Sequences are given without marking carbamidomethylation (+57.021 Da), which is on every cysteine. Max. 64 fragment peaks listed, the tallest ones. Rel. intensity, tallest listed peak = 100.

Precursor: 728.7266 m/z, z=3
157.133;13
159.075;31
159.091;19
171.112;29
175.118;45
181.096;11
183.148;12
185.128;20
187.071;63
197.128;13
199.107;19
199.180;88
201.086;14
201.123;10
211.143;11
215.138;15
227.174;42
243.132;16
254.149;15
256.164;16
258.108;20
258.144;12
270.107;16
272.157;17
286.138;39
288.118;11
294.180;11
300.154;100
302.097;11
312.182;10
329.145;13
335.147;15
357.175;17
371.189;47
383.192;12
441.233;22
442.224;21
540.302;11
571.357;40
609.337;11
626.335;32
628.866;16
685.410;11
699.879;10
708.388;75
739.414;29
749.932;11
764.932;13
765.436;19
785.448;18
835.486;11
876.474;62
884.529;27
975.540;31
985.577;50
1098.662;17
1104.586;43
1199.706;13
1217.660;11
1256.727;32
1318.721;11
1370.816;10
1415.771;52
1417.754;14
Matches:
1. DALAAVDLPTIEVHLSNIHR [99%]
Modifications: none
Calculated mass: 2183.1699 Da
Source protein: 3-dehydroquinate dehydratase (aroQ, A0A0K2GD24)
Organism: Nitrospira moscoviensis
Neutral mass: 2183.158 Da
Peak labels:
157.133 → int(AL-CO)
159.075 → a2
171.112 → int(AV)
175.118 → y1
181.096 → int(PT-H2O)
183.148 → int(LP-CO)
185.128 → int(AL)
187.071 → b2
197.128 → int(TI-H2O)
199.107 → int(PT)
201.123 → int(LS)
211.143 → int(LP)
215.138 → int(TI)
243.132 → int(IE)
256.164 → int(ALA)
272.157 → a3
286.138 → int(AVD)
300.154 → b3
357.175 → int(AAVD)
371.189 → b4
441.233 → int(PTIE)
442.224 → b5
540.302 → int(PTIEV)
609.337 → y10^2
626.335 → y5
699.879 → y12-NH3^2
708.388 → y12^2
739.414 → y6
764.932 → y13^2
765.436 → y13^2 iso1
876.474 → y7
975.540 → y8
1104.586 → y9
1217.660 → y10
1318.721 → y11
1415.771 → y12

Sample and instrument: Sample species: Nitrospira moscoviensis. Experimental condition: run type: fraction series; strain: M-1; genome: NZ_CP011801.1; material: cells; medium: NOB mineral salts medium with nitrite; setting: membrane bioreactor, steady state; extract: soluble protein fraction, high pH reversed-phase fractionated; fraction: high pH fraction 6. Protease used: trypsin. For these measurements the instrument was Q Exactive.